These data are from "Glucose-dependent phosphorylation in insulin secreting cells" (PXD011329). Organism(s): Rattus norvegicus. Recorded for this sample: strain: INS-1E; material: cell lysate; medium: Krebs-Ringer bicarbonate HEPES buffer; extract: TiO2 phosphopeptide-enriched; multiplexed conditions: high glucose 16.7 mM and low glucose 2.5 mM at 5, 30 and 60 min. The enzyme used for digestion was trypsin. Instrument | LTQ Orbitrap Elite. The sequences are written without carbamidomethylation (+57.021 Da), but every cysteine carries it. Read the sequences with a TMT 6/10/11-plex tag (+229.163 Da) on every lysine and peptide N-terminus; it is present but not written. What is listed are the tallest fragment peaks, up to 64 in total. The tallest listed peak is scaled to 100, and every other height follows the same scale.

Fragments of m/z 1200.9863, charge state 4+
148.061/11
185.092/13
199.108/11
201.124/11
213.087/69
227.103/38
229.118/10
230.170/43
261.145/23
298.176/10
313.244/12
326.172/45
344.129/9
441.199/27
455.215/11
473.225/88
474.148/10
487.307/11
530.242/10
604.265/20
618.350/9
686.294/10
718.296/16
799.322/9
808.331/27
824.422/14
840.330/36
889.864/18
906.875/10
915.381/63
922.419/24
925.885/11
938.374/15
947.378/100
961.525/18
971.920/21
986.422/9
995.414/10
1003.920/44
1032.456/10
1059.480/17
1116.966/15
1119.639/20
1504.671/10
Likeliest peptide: FSEM(+15.99)MDHM(+15.99)GGDEDVDLPEVDGADDDSQDS(+79.97)DDEKMPDLE, unlikely, 35%; alternatively FSEM(+15.99)MDHM(+15.99)GGDEDVDLPEVDGADDDS(+79.97)QDSDDEKMPDLE, unlikely, 10%; alternatively FSEMM(+15.99)DHM(+15.99)GGDEDVDLPEVDGADDDS(+79.97)QDSDDEKMPDLE, unlikely, 5%
Ions assigned, taking the likeliest candidate: y1 = 148.061, y2 = 261.145, y4 = 473.225, y5 = 604.265, y6 = 961.525, b6 = 986.422, y4-H2O = 455.215, y11-H3PO4 = 1504.671, b6-CH4SO = 922.419, b7-CH4SO = 1059.480, tag ion = 230.170